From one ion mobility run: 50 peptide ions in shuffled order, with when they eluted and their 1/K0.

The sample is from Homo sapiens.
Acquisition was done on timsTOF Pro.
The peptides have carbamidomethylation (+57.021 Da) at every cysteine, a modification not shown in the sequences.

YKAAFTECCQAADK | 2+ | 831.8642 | 27.4 min | 1.057
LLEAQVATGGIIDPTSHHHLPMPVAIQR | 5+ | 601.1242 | 69.4 min | 0.920
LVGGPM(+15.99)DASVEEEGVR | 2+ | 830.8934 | 41.1 min | 1.060
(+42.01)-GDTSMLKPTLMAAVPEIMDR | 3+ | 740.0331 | 80.9 min | 0.886
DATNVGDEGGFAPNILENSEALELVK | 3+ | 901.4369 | 95.7 min | 1.002
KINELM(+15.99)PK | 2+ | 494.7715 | 16.9 min | 0.878
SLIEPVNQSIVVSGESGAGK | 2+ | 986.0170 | 60.9 min | 1.157
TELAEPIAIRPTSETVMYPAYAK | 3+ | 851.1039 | 68.9 min | 1.017
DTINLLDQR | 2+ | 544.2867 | 52.5 min | 0.884
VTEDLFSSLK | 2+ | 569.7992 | 60.7 min | 0.888
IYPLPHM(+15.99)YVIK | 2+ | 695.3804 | 49.5 min | 1.013
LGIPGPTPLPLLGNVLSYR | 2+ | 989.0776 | 104.4 min | 1.168
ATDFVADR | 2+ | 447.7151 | 26.3 min | 0.797
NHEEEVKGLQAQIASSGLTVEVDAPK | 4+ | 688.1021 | 61.8 min | 1.002
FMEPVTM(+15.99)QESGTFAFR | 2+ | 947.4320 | 66.5 min | 1.142
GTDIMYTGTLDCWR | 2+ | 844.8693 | 68.6 min | 1.077
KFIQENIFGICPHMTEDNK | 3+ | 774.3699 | 60.9 min | 0.945
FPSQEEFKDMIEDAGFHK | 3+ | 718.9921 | 72.1 min | 0.943
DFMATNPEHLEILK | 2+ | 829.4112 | 66.4 min | 1.130
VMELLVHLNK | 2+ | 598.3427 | 55.3 min | 0.956
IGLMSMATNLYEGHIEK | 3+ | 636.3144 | 74.3 min | 0.900
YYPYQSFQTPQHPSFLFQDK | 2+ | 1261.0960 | 71.6 min | 1.326
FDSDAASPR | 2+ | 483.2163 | 20.9 min | 0.821
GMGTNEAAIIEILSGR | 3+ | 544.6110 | 88.6 min | 0.850
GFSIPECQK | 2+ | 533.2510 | 38.8 min | 0.856
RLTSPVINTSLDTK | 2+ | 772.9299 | 43.4 min | 1.067
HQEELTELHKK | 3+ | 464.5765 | 11.0 min | 0.775
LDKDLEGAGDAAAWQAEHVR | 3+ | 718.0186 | 48.9 min | 1.008
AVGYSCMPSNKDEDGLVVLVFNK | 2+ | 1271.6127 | 76.0 min | 1.351
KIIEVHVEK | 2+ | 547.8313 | 29.6 min | 0.885
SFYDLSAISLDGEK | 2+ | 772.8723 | 76.1 min | 1.039
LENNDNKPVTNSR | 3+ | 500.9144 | 10.8 min | 0.790
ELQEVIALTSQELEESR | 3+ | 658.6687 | 83.4 min | 0.948
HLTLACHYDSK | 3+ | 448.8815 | 22.3 min | 0.809
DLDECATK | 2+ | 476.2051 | 18.9 min | 0.807
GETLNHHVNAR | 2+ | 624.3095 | 3.9 min | 0.932
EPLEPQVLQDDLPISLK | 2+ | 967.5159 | 87.0 min | 1.166
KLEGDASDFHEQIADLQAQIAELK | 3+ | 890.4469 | 82.0 min | 1.056
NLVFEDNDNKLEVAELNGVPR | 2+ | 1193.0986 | 70.2 min | 1.296
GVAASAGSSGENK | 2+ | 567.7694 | 3.7 min | 0.875
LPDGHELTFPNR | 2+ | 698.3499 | 45.7 min | 0.993
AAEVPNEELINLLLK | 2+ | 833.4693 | 95.4 min | 1.108
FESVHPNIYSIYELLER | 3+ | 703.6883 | 91.3 min | 0.897
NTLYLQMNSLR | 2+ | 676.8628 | 58.4 min | 0.992
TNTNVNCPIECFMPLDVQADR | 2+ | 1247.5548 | 82.2 min | 1.284
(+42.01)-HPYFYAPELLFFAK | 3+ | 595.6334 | 101.7 min | 0.868
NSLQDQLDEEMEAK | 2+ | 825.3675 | 56.5 min | 1.084
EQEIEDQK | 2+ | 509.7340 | 10.4 min | 0.837
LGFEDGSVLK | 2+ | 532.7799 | 53.5 min | 0.883
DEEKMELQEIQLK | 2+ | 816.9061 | 53.3 min | 1.102